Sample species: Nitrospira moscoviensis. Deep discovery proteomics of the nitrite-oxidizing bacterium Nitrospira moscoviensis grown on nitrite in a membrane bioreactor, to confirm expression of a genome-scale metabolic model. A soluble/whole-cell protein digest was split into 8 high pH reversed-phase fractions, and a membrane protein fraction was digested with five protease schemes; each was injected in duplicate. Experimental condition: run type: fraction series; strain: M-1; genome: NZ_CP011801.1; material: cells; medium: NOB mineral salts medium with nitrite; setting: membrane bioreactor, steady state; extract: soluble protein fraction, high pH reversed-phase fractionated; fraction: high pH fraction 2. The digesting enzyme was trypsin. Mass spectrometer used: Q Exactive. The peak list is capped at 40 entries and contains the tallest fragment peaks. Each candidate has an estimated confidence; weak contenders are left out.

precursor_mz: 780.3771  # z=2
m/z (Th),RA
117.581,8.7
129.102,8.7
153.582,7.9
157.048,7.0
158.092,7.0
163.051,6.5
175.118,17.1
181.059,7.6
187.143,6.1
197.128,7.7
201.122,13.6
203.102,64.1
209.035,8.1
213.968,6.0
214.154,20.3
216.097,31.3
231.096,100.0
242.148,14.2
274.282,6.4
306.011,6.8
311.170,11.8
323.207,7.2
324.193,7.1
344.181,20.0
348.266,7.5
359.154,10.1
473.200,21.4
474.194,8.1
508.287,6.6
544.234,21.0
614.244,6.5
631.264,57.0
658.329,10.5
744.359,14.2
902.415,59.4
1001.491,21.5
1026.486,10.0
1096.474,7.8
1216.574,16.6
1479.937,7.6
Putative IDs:
1. TEISQVGTISANN(-17.03)DK (0.55)
2. TEISQVGTISAN(-17.03)NDK (0.15)
Same sequence; the site is what is uncertain.
Peaks accounted for, assuming the first: y(1)-H2O+ 129.102 | internal IS 201.122 | a(2)+ 203.102 | internal SQ 216.097 | b(2)+ 231.096 | b(3)+ 344.181 | y(3)+ 359.154 | y(4)+ 473.200 | y(5)+ 544.234 | y(6)-NH3+ 614.244 | y(6)+ 631.264 | b(6)+ 658.329 | y(7)+ 744.359 | y(9)+ 902.415 | y(10)+ 1001.491 | y(12)+ 1216.574